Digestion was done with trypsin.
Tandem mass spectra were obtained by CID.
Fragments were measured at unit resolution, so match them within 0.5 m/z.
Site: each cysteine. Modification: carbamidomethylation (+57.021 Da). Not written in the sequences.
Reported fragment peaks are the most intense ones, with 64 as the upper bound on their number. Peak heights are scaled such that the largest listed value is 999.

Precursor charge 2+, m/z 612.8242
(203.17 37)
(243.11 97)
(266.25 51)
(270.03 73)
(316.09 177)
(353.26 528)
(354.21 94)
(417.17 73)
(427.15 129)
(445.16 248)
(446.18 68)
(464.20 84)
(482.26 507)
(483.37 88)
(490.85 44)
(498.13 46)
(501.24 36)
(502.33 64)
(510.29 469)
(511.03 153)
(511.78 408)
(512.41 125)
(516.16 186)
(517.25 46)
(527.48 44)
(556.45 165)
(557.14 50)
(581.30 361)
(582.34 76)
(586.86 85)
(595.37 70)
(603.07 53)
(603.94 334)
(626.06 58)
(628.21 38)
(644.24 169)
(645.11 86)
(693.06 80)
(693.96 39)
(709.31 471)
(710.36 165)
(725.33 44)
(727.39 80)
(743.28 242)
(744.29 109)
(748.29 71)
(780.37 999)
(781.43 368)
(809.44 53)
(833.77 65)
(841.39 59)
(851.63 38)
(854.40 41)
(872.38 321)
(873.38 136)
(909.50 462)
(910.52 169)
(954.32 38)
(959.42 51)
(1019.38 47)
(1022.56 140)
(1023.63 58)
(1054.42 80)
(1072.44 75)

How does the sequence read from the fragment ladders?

Precursor m/z 612.8242, charge 2+, neutral mass 1223.634 Da.

y series (read from the C-terminus; start 19.018, water plus a proton):
y2 266.25: +247.23 = a gap that could be C(+57.02) + S
y3 353.26: +87.01 = S
y4 482.26: +129.00 = E
y5 581.30: +99.04 = V
y6 709.31: +128.01 = K/Q
y7 780.37: +71.06 = A
y8 909.50: +129.13 = E
y9 1022.56: +113.06 = L/I
Intact peptide (MH+) less the final y ion: 202.08 = a gap that could be A + M, or D + S, or T + T

With a proton (1.007) as the starting point, the b ladder from the N-terminus reads:
b2 203.17: +202.16 = a gap that could be A + M, or D + S, or T + T
b3 316.09: +112.92 = L/I
b4 445.16: +129.07 = E
b5 516.16: +71.00 = A
b6 644.24: +128.08 = K/Q
b7 743.28: +99.04 = V
b8 872.38: +129.10 = E
b9 959.42: +87.04 = S
b10 1072.44: +113.02 = L/I
The gap from the last b ion to the whole peptide (MH+, less water) is 134.19, which corresponds to residues left unassigned

Combined: [202.16 Da]LEA(K/Q)VESL[134.19 Da]. These steps give only the mass of each gap. L stands for leucine or isoleucine, which have the same mass.

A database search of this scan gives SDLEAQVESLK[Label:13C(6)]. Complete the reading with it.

The gap of 202.16 is SD, calculated 202.059.
The gap of 134.19 is K[Label:13C(6)], calculated 134.115.
The whole peptide comes to 1223.634 Da, against 1223.634 measured.

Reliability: 99%
Annotated peaks: 266.25 [y2], 353.26 [y3], 482.26 [y4], 581.30 [y5], 709.31 [y6], 780.37 [y7], 909.50 [y8], 1022.56 [y9], 511.78 [y9^2], 203.17 [b2], 316.09 [b3], 445.16 [b4], 516.16 [b5], 644.24 [b6], 743.28 [b7], 872.38 [b8], 959.42 [b9], 1072.44 [b10], 464.20 [y4-18], 427.15 [b4-18], 498.13 [b5-18], 725.33 [b7-18], 854.40 [b8-18], 1054.42 [b10-18], 417.17 [a4], 603.94 [precursor-18^2], 354.21 [y3 iso1], 446.18 [b4 iso1], 483.37 [y4 iso1], 517.25 [b5 iso1], 582.34 [y5 iso1], 645.11 [b6 iso1], 710.36 [y6 iso1], 744.29 [b7 iso1], 781.43 [y7 iso1], 873.38 [b8 iso1], 910.52 [y8 iso1], 1023.63 [y9 iso1]